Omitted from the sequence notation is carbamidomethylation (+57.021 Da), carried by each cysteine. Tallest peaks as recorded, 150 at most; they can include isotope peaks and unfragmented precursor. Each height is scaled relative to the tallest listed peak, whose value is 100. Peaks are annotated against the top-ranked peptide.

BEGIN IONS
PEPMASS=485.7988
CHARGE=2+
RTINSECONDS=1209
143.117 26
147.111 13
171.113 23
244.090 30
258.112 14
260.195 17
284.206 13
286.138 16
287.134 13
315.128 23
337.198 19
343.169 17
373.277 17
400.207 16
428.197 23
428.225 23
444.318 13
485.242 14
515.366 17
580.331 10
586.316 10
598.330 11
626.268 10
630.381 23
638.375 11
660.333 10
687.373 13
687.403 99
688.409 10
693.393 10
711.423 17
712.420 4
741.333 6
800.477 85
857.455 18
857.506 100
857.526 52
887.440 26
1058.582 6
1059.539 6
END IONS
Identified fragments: y1 +K 147.111, y2 +I 260.195, y3 +L 373.277, y4 +A 444.318, y6 +DA 630.381, y7 +G 687.403, y8 +L 800.477, y9 +G 857.506, b2 +LG 171.113, b7 598.330, b8-H2O 693.393, a2 143.117, internal GDA 244.090, internal LGD 286.138, internal GDAA 315.128, y7 13C 688.409
Sequence: LGLGDAALIK
Chance of being right: 99%
Modified residues: none
Theoretical neutral mass: 969.5859 Da
Precursor mass error: -2.9 ppm
Bonds covered: 8 of 9
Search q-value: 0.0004

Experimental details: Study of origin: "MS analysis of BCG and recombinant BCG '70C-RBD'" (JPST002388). The study checks expression of a recombinant fusion protein (MPB70 C-terminal region with the SARS-CoV-2 spike receptor-binding domain) in Mycobacterium bovis BCG. Culture filtrate and cell lysate of parental BCG and recombinant BCG 70C-RBD were separated by SDS-PAGE, and bands near 40 and 60 kDa were analysed by LC-MS/MS. Conditions of this sample: organism: Mycobacterium bovis BCG; medium: Sauton medium; extract: SDS-PAGE gel band, in-gel trypsin digest. The enzyme used for digestion was trypsin. Instrument: TripleTOF 5600.